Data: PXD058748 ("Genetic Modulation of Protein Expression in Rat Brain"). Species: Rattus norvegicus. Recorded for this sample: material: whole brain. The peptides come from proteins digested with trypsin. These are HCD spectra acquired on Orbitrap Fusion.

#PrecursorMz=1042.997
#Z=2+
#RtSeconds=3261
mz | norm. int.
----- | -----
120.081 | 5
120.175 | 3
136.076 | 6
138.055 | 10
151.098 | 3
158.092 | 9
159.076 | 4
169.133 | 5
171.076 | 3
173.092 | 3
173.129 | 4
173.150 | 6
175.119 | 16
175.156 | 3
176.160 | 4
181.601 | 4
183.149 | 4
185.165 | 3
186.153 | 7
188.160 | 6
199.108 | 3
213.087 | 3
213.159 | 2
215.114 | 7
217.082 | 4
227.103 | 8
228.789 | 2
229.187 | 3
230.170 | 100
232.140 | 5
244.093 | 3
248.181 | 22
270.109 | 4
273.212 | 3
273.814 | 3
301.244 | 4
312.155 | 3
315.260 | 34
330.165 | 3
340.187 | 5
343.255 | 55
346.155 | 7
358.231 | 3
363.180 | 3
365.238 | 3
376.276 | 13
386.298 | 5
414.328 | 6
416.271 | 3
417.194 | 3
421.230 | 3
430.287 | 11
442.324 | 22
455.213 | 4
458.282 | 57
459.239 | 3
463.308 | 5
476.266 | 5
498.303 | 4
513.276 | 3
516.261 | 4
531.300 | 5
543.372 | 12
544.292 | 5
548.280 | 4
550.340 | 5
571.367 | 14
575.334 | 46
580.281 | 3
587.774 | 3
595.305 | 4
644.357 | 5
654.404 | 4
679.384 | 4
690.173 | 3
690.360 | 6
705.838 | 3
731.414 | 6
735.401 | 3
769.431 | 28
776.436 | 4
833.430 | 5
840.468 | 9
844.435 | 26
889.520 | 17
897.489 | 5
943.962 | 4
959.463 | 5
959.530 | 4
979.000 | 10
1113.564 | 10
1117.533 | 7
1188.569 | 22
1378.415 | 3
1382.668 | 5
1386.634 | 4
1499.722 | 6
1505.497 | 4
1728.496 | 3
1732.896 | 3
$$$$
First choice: [+229.1629]-LDLM[+15.9949]DAGTDAM[+15.9949]DVLMGR - almost certain
Modifications: a TMT 6/10/11-plex tag on the N-terminus, oxidation on M4 and oxidation on M11
Formula: C82[13C]4H146N21[15N]O31S3
Calculated mass: 2083.9791 Da
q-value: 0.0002
Source protein: Dynamin-1-like protein (Dnm1l, O35303)
Position in protein: 230-246
Species: Rattus norvegicus
Residues whose order the peaks leave open: M4-D5, A6-M11
Assigned peaks: 175.119 -> y1; 232.140 -> y2; 363.180 -> y3; 476.266 -> y4; 575.334 -> y5; 690.360 -> y6; 343.255 -> b1; 458.282 -> b2; 571.367 -> b3; 833.430 -> b5; 158.092 -> y1-17; 215.114 -> y2-17; 346.155 -> y3-17; 459.239 -> y4-17; 844.435 -> y8-64; 959.463 -> y9-64; 1117.533 -> y11-64; 1188.569 -> y12-64; 654.404 -> b4-64; 769.431 -> b5-64; 840.468 -> b6-64; 897.489 -> b7-64; 1113.564 -> b9-64; 315.260 -> a1; 430.287 -> a2; 543.372 -> a3; 244.093 -> internal DAG; 230.170 -> cleaved tag